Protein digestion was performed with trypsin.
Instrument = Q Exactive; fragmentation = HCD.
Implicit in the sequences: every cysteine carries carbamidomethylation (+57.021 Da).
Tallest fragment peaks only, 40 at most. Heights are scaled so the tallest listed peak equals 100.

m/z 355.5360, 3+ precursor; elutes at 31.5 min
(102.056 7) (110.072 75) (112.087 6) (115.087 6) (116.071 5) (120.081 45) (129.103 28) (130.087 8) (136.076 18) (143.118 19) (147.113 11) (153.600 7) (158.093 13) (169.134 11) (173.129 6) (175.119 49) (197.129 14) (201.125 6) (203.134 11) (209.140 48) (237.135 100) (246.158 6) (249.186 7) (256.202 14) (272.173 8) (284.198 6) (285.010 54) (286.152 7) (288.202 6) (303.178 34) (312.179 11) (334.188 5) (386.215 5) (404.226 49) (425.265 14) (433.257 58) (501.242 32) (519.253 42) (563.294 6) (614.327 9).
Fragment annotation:
  237.135 b2+
  110.072 imm. H
  433.257 b4+
  404.226 y4+
  175.119 y1+
  209.140 a2+
  519.253 y5+
  303.178 y3+
  501.242 y5-H2O+
  197.129 int. VP
  158.093 y1-NH3+
  169.134 int. VP-CO
  614.327 y6-H2O+
  286.152 y3-NH3+
  112.087 imm. R-NH3
  246.158 y2+
  334.188 b3+
  386.215 y4-H2O+
Top hit: HVPVLDTGAR [confident]
Molecular formula: C46H77N15O14
Explained intensity: 65%
Backbone bonds with an ion: 8 of 9
Neutral mass: 1063.586 Da
Order taken from the database: H1-V2